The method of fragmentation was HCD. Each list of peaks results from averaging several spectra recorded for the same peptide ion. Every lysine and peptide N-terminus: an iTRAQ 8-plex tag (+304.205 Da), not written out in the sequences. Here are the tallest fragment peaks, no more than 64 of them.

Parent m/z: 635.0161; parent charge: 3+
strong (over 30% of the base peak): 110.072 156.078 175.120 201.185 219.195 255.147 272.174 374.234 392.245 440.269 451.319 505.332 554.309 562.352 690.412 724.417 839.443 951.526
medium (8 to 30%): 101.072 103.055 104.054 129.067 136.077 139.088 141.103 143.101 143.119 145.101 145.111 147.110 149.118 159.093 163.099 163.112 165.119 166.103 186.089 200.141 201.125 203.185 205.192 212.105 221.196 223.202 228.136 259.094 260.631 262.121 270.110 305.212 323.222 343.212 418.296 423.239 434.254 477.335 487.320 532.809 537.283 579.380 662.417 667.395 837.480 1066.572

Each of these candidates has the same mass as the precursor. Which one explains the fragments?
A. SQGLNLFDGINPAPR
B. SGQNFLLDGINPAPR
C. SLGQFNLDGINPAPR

Result: C, SLGQFNLDGINPAPR.

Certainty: very strong
Peak assignments: 101.072 imm. Q, 175.120 y1+, 186.089 int. GQ, 200.141 int. NL-CO, 212.105 int. NP, 228.136 int. NL, 255.147 y2-NH3+, 262.121 int. FN, 272.174 y2+, 305.212 cleaved tag, 343.212 y3+, 392.245 b1+, 423.239 y4-NH3+, 440.269 y4+, 477.335 a2+, 487.320 b2-H2O+, 505.332 b2+, 537.283 y5-NH3+, 554.309 y5+, 562.352 b3+, 662.417 a4+, 667.395 y6+, 690.412 b4+, 724.417 y7+, 837.480 b5+, 839.443 y8+, 951.526 b6+, 1066.572 y10+